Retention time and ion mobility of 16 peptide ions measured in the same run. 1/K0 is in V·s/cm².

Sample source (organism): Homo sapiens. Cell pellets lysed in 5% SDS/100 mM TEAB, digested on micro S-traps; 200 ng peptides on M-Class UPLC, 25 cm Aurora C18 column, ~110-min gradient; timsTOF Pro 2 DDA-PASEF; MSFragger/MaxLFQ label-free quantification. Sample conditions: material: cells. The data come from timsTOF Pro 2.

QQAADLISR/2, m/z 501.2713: 42.9 min, 1/K0 0.813
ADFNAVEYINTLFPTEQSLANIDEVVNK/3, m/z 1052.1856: 115.9 min, 1/K0 1.051
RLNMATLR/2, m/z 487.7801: 40.5 min, 1/K0 0.808
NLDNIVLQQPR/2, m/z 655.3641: 69.3 min, 1/K0 0.916
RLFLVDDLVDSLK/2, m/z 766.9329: 105.0 min, 1/K0 1.058
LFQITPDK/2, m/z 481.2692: 60.7 min, 1/K0 0.770
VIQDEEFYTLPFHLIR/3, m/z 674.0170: 103.9 min, 1/K0 0.909
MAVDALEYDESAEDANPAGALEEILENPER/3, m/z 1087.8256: 112.0 min, 1/K0 1.047
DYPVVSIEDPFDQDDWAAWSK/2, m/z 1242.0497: 111.4 min, 1/K0 1.225
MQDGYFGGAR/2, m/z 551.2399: 47.4 min, 1/K0 0.842
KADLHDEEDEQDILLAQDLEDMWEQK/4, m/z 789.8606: 105.4 min, 1/K0 0.989
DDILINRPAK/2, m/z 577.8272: 44.5 min, 1/K0 0.866
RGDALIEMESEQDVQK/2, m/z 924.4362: 59.3 min, 1/K0 1.075
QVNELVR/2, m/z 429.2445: 36.7 min, 1/K0 0.763
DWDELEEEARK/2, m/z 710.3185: 63.9 min, 1/K0 0.950
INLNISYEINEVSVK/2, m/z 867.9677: 93.8 min, 1/K0 1.074